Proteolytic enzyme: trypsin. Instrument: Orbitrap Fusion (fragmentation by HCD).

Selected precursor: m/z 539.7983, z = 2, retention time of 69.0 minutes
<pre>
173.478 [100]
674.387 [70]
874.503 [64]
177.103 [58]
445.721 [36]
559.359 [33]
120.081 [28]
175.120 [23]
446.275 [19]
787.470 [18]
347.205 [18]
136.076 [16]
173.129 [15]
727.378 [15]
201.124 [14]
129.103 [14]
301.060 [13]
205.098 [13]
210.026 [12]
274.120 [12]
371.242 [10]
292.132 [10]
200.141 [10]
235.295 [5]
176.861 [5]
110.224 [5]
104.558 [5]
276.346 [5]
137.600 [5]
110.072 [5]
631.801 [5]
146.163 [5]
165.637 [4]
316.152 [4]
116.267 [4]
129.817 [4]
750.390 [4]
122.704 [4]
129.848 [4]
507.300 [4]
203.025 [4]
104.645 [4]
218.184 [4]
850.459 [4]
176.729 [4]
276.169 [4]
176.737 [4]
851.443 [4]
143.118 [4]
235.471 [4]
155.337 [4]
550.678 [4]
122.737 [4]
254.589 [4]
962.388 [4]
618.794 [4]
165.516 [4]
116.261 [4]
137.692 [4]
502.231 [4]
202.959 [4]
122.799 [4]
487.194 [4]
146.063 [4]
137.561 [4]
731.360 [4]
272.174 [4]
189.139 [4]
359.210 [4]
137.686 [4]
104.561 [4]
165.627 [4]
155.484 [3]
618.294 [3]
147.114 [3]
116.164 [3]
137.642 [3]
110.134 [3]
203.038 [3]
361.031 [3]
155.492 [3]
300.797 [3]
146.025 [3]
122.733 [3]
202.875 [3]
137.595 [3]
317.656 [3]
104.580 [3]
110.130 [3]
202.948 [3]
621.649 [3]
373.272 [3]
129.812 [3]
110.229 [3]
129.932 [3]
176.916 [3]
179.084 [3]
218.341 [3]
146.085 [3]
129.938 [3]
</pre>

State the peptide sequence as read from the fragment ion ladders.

The precursor, m/z 539.7983 with charge state 2+, has neutral mass 1077.582 Da.

For the y series, read from the C-terminus and start from water plus a proton (19.018):
y1 175.120: +156.102 = R
y2 276.169: +101.049 = T
y3 347.205: +71.036 = A
y4 446.275: +99.070 = V
y5 559.359: +113.084 = L/I
y6 674.387: +115.028 = D
y7 787.470: +113.083 = L/I
y8 874.503: +87.033 = S
Remaining mass between the last y ion and MH+: 204.09 = a gap that could be F + G

Here is the b series, read from the N-terminus and starting from a proton (1.007):
b2 205.098: +204.091 = a gap that could be F + G
b3 292.132: +87.034 = S

Together the steps give {204.091}SLDLVATR, with each open stretch written as its mass. L stands for leucine or isoleucine, which have the same mass.

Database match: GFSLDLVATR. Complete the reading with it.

GF weighs 204.090, for the gap of 204.091.
The peptide's calculated mass is 1077.582 Da.

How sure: 0.99
Peak labels: 175.120 [y_1+], 276.169 [y_2+], 347.205 [y_3+], 446.275 [y_4+], 559.359 [y_5+], 674.387 [y_6+], 787.470 [y_7+], 874.503 [y_8+], 205.098 [b_2+], 292.132 [b_3+], 274.120 [b_3-H2O+], 502.231 [b_5-H2O+], 177.103 [a_2+], 173.129 [int(SL-CO)], 201.124 [int(SL)], 316.152 [int(SLD)], 120.081 [immonium F]